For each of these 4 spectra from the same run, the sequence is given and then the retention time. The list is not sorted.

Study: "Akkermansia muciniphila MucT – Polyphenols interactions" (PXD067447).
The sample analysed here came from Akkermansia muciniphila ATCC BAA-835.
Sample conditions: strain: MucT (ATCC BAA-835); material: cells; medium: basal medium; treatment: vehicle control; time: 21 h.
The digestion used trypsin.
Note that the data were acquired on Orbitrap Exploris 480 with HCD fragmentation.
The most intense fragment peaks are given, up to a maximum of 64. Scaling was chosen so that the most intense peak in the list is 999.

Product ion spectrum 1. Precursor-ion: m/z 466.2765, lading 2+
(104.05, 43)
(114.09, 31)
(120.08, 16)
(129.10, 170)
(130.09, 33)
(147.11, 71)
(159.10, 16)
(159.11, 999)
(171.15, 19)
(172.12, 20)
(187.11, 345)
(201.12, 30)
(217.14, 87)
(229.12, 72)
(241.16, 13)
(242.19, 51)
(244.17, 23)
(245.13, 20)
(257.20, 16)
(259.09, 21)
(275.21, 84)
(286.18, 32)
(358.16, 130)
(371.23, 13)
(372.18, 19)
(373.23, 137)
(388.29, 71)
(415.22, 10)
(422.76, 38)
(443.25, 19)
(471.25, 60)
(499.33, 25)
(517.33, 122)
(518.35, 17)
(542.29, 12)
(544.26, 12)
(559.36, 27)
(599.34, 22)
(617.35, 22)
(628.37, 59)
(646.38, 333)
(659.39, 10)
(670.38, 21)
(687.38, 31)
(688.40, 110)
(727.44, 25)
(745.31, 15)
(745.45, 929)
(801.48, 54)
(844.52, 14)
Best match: SVVEELKK, 99%
Peak assignments:
(104.05, 43) <?>
(114.09, 31) <?>
(120.08, 16) <?>
(129.10, 170) <y1-H2O+>
(130.09, 33) <y1-NH3+>
(147.11, 71) <y1+>
(159.10, 16) <?>
(159.11, 999) <a2+>
(171.15, 19) <?>
(172.12, 20) <?>
(187.11, 345) <b2+>
(201.12, 30) <internal VE-CO>
(217.14, 87) <?>
(229.12, 72) <internal VE>
(241.16, 13) <?>
(242.19, 51) <internal LK>
(244.17, 23) <?>
(245.13, 20) <?>
(257.20, 16) <y2-H2O+>
(259.09, 21) <internal EE>
(275.21, 84) <y2+>
(286.18, 32) <b3+>
(358.16, 130) <internal VEE>
(371.23, 13) <internal ELK>
(372.18, 19) <internal EEL>
(373.23, 137) <y6++>
(388.29, 71) <y3+>
(415.22, 10) <b4+>
(422.76, 38) <y7++>
(443.25, 19) <?>
(471.25, 60) <internal VEEL>
(499.33, 25) <y4-H2O+>
(517.33, 122) <y4+>
(518.35, 17) <?>
(542.29, 12) <?>
(544.26, 12) <b5+>
(559.36, 27) <?>
(599.34, 22) <?>
(617.35, 22) <?>
(628.37, 59) <y5-H2O+>
(646.38, 333) <y5+>
(659.39, 10) <?>
(670.38, 21) <?>
(687.38, 31) <?>
(688.40, 110) <?>
(727.44, 25) <y6-H2O+>
(745.31, 15) <?>
(745.45, 929) <y6+>
(801.48, 54) <?>
(844.52, 14) <y7+>
Eluted at 18.2 min

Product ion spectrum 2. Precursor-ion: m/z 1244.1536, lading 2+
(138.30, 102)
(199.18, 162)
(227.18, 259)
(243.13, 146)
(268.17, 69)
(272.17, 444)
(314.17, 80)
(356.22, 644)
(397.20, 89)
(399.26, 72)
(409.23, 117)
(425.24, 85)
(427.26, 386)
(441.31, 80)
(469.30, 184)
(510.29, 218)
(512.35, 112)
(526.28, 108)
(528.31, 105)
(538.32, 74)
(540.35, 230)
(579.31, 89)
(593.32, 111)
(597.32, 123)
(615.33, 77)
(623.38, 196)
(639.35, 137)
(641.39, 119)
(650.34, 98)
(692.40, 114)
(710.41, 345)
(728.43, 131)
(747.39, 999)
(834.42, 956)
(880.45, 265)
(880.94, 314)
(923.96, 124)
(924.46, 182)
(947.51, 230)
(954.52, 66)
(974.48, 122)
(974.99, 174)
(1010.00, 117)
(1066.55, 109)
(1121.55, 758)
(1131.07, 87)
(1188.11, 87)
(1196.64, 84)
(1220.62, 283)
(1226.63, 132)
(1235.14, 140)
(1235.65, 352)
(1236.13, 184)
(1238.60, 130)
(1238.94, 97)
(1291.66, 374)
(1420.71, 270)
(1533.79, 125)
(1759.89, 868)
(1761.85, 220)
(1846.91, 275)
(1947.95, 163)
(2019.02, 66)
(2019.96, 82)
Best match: ILELATSPELEAVC(+71.04)ISPGPSHPR, 90%
Peak assignments:
(138.30, 102) <?>
(199.18, 162) <a2+>
(227.18, 259) <b2+>
(243.13, 146) <internal LE>
(268.17, 69) <?>
(272.17, 444) <y2+>
(314.17, 80) <internal ELA>
(356.22, 644) <b3+>
(397.20, 89) <?>
(399.26, 72) <?>
(409.23, 117) <y3+>
(425.24, 85) <?>
(427.26, 386) <internal LELA>
(441.31, 80) <a4+>
(469.30, 184) <b4+>
(510.29, 218) <?>
(512.35, 112) <a5+>
(526.28, 108) <?>
(528.31, 105) <?>
(538.32, 74) <?>
(540.35, 230) <b5+>
(579.31, 89) <?>
(593.32, 111) <y5+>
(597.32, 123) <?>
(615.33, 77) <?>
(623.38, 196) <b6-H2O+>
(639.35, 137) <?>
(641.39, 119) <b6+>
(650.34, 98) <y6+>
(692.40, 114) <?>
(710.41, 345) <b7-H2O+>
(728.43, 131) <b7+>
(747.39, 999) <y7+>
(834.42, 956) <y8+>
(880.45, 265) <y16++>
(880.94, 314) <y16++ 13C>
(923.96, 124) <y17++>
(924.46, 182) <y17++ 13C>
(947.51, 230) <y9+>
(954.52, 66) <b9+>
(974.48, 122) <y18++>
(974.99, 174) <y18++ 13C>
(1010.00, 117) <y19++>
(1066.55, 109) <y20++>
(1121.55, 758) <y10+>
(1131.07, 87) <y21++>
(1188.11, 87) <?>
(1196.64, 84) <b11+>
(1220.62, 283) <y11+>
(1226.63, 132) <?>
(1235.14, 140) <precursor-H2O++>
(1235.65, 352) <precursor-NH3++>
(1236.13, 184) <?>
(1238.60, 130) <?>
(1238.94, 97) <?>
(1291.66, 374) <y12+>
(1420.71, 270) <y13+>
(1533.79, 125) <y14+>
(1759.89, 868) <y16+>
(1761.85, 220) <?>
(1846.91, 275) <y17+>
(1947.95, 163) <y18+>
(2019.02, 66) <y19+>
(2019.96, 82) <?>
Eluted at 34.0 min

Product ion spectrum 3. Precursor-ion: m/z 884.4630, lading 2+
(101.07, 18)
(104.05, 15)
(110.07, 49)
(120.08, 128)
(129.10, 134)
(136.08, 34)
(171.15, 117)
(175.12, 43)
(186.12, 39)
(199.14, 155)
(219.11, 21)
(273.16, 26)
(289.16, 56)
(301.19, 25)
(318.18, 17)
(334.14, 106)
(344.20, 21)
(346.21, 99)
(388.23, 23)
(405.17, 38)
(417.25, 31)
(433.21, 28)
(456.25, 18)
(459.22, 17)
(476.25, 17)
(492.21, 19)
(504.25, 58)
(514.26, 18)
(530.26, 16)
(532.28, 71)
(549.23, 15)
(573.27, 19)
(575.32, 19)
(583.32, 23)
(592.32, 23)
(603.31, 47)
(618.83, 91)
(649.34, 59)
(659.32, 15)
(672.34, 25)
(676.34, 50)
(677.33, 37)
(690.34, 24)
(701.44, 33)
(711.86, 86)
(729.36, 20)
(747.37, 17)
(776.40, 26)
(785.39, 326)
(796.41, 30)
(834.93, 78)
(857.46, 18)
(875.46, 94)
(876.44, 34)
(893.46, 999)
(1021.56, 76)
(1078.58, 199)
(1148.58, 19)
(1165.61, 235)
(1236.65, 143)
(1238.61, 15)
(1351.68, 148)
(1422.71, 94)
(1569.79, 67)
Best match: VVFADASGKPFGGFVGGR, 99%
Peak assignments:
(101.07, 18) <?>
(104.05, 15) <?>
(110.07, 49) <?>
(120.08, 128) <immonium F>
(129.10, 134) <?>
(136.08, 34) <?>
(171.15, 117) <a2+>
(175.12, 43) <y1+>
(186.12, 39) <internal GK>
(199.14, 155) <b2+>
(219.11, 21) <internal FA>
(273.16, 26) <internal SGK>
(289.16, 56) <y3+>
(301.19, 25) <?>
(318.18, 17) <internal VFA>
(334.14, 106) <internal FAD>
(344.20, 21) <internal ASGK>
(346.21, 99) <b3+>
(388.23, 23) <y4+>
(405.17, 38) <internal FADA>
(417.25, 31) <b4+>
(433.21, 28) <internal VFAD>
(456.25, 18) <?>
(459.22, 17) <?>
(476.25, 17) <?>
(492.21, 19) <?>
(504.25, 58) <?>
(514.26, 18) <b5-H2O+>
(530.26, 16) <?>
(532.28, 71) <b5+>
(549.23, 15) <?>
(573.27, 19) <?>
(575.32, 19) <a6+>
(583.32, 23) <y12++>
(592.32, 23) <y6+>
(603.31, 47) <b6+>
(618.83, 91) <y13++>
(649.34, 59) <y7+>
(659.32, 15) <?>
(672.34, 25) <b7-H2O+>
(676.34, 50) <y14++>
(677.33, 37) <?>
(690.34, 24) <b7+>
(701.44, 33) <?>
(711.86, 86) <y15++>
(729.36, 20) <b8-H2O+>
(747.37, 17) <b8+>
(776.40, 26) <?>
(785.39, 326) <y16++>
(796.41, 30) <y8+>
(834.93, 78) <y17++>
(857.46, 18) <b9-H2O+>
(875.46, 94) <b9+>
(876.44, 34) <y9-NH3+>
(893.46, 999) <y9+>
(1021.56, 76) <y10+>
(1078.58, 199) <y11+>
(1148.58, 19) <y12-NH3+>
(1165.61, 235) <y12+>
(1236.65, 143) <y13+>
(1238.61, 15) <?>
(1351.68, 148) <y14+>
(1422.71, 94) <y15+>
(1569.79, 67) <y16+>
Eluted at 40.3 min

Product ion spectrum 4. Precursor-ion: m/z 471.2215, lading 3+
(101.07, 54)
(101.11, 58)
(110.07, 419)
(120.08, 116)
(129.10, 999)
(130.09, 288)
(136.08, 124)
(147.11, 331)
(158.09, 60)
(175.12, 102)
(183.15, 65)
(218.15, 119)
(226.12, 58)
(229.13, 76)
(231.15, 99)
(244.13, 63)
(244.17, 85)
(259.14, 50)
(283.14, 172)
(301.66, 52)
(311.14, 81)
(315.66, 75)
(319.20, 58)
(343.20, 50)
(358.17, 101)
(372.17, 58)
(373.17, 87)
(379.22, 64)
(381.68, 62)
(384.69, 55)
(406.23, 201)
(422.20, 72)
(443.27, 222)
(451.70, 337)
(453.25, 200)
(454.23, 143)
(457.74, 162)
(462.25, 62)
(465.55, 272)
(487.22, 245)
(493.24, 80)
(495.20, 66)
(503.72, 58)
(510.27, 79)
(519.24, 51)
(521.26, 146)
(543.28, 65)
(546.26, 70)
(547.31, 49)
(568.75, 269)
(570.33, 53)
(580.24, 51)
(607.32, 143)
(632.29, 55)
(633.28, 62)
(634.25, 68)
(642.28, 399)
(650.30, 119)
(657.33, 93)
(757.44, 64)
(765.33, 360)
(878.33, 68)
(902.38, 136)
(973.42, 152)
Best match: KFYAHDEN(+0.98)STAK, 99%
Peak assignments:
(101.07, 54) <?>
(101.11, 58) <a1+>
(110.07, 419) <immonium H>
(120.08, 116) <immonium F>
(129.10, 999) <y1-H2O+>
(130.09, 288) <y1-NH3+>
(136.08, 124) <immonium Y>
(147.11, 331) <y1+>
(158.09, 60) <?>
(175.12, 102) <?>
(183.15, 65) <?>
(218.15, 119) <y2+>
(226.12, 58) <?>
(229.13, 76) <?>
(231.15, 99) <?>
(244.13, 63) <?>
(244.17, 85) <?>
(259.14, 50) <b2-NH3+>
(283.14, 172) <internal FY-CO>
(301.66, 52) <?>
(311.14, 81) <internal FY>
(315.66, 75) <b5-NH3++>
(319.20, 58) <y3+>
(343.20, 50) <?>
(358.17, 101) <?>
(372.17, 58) <?>
(373.17, 87) <b6-NH3++>
(379.22, 64) <?>
(381.68, 62) <b6++>
(384.69, 55) <?>
(406.23, 201) <y4+>
(422.20, 72) <?>
(443.27, 222) <?>
(451.70, 337) <y8++>
(453.25, 200) <?>
(454.23, 143) <?>
(457.74, 162) <?>
(462.25, 62) <?>
(465.55, 272) <precursor-NH3+++>
(487.22, 245) <y9++>
(493.24, 80) <b4-NH3+>
(495.20, 66) <b8-NH3++>
(503.72, 58) <b8++>
(510.27, 79) <b4+>
(519.24, 51) <internal FYAH>
(521.26, 146) <y5+>
(543.28, 65) <?>
(546.26, 70) <?>
(547.31, 49) <?>
(568.75, 269) <y10++>
(570.33, 53) <?>
(580.24, 51) <?>
(607.32, 143) <?>
(632.29, 55) <y6-H2O+>
(633.28, 62) <?>
(634.25, 68) <?>
(642.28, 399) <y11++>
(650.30, 119) <y6+>
(657.33, 93) <?>
(757.44, 64) <?>
(765.33, 360) <y7+>
(878.33, 68) <?>
(902.38, 136) <y8+>
(973.42, 152) <y9+>
Eluted at 8.0 min